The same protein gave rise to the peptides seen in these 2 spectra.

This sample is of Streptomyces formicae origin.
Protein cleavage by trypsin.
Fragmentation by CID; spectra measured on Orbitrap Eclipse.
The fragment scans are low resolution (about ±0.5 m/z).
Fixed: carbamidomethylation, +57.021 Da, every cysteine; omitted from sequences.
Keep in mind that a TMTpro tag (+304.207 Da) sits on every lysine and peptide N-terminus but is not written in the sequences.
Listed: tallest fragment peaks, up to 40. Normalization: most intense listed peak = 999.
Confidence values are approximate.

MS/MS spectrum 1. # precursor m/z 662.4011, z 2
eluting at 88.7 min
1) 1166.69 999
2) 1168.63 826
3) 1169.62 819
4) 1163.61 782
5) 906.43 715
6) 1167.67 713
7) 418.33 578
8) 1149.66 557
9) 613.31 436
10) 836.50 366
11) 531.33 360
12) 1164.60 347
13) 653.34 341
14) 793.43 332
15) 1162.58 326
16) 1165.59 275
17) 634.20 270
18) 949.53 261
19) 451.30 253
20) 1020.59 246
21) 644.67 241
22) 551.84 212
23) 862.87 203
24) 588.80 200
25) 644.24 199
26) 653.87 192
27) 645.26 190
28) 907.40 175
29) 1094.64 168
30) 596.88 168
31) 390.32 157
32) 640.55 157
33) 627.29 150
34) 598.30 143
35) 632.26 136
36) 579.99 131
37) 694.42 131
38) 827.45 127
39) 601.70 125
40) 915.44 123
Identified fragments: 390.32 is a1, 418.33 is b1, 531.33 is b2, 632.26 is b3, 653.34 is parent-H2O^2+, 793.43 is y7, 836.50 is b5, 906.43 is y8, 907.40 is y8 iso1, 949.53 is b6, 1020.59 is b7, 1149.66 is b8
Peptide call: LITGFLAER (almost certain)

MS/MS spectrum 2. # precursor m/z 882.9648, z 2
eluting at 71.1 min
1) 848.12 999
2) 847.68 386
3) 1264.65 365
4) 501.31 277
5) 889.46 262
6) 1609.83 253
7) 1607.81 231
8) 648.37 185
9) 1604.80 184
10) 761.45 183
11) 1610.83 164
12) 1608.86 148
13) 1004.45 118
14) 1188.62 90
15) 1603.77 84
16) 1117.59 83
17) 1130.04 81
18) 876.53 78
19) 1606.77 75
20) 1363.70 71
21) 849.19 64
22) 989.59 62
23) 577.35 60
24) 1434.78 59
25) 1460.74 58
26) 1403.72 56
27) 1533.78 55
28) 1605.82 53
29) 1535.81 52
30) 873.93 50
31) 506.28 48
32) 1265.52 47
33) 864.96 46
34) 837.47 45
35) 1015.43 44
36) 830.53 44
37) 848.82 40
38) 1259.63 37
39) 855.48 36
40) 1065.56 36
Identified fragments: 501.31 is y5, 506.28 is b3, 577.35 is b4, 648.37 is b5, 761.45 is b6, 873.93 is parent-H2O^2+, 876.53 is b7, 889.46 is y8, 989.59 is b8, 1004.45 is y9, 1117.59 is y10, 1188.62 is y11, 1259.63 is y12, 1264.65 is b10, 1265.52 is b10 iso1, 1363.70 is b11, 1403.72 is y14, 1434.78 is b12, 1533.78 is b13
Peptide call: GGSAAIDLCDVAVGR (almost certain)

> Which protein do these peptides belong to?
Inositol-1-monophosphatase (KY5_5989, A0A291QHL1).

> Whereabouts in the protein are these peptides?
LITGFLAER (69-77), GGSAAIDLCDVAVGR (202-216).

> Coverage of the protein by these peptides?
A total of 24 of 280 residues (9%).